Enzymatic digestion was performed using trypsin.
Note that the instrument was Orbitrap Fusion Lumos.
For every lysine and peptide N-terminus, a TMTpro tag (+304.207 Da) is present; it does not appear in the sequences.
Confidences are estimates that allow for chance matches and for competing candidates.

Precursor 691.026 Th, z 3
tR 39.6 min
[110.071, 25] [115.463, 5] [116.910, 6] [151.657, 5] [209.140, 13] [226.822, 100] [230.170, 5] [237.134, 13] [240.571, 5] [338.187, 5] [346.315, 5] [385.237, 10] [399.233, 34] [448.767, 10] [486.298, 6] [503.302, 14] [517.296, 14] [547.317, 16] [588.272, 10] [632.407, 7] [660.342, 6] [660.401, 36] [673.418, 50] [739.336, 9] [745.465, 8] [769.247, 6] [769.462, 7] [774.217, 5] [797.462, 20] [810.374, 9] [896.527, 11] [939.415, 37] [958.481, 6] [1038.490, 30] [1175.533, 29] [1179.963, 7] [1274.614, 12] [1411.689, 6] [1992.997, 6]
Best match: QNLHVHVEASGEQYR - 99%
Chemical formula: C83[13C]7H140N26[15N]2O28; Calculated mass: 2070.0567 Da; Matched intensity: 56%; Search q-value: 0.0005; Precursor neutral mass: 2070.056 Da
Peak labels: 110.07 [immonium H], 209.14 [int. HV-CO], 237.13 [int. HV], 399.23 [b(4)²⁺], 448.77 [b(5)²⁺], 517.30 [b(6)²⁺], 547.32 [b(2)], 588.27 [y(10)²⁺], 632.41 [a(3)], 660.40 [b(3)], 739.34 [y(6)], 769.46 [a(4)], 797.46 [b(4)], 810.37 [y(7)], 896.53 [b(5)], 939.42 [y(8)], 1038.49 [y(9)], 1175.53 [y(10)], 1274.61 [y(11)]